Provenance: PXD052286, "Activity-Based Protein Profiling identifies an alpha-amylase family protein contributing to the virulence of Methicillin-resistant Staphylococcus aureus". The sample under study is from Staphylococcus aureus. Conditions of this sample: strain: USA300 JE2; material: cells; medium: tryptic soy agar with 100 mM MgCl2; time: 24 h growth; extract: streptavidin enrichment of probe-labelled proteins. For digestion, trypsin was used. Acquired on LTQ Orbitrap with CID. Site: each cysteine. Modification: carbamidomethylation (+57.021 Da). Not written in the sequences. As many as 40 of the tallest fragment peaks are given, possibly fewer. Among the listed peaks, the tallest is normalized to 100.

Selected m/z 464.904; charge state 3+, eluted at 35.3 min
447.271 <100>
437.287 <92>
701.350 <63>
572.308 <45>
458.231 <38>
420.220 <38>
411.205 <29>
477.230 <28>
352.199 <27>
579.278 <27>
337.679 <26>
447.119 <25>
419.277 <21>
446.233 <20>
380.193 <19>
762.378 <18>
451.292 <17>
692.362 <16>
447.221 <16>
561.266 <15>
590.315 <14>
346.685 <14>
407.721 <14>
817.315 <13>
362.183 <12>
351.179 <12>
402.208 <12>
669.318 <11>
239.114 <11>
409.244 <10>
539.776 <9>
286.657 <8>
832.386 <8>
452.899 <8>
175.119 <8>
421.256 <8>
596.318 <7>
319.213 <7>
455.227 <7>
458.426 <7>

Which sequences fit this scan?
SNIYTLEYYVK 99%

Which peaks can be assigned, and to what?
286.657 y4 2+ | 351.179 y5 2+ | 407.721 y6 2+ | 409.244 y3 | 539.776 y8 2+ | 561.266 b5-H2O | 572.308 y4 | 579.278 b5 | 596.318 y9 2+ | 692.362 b6 | 701.350 y5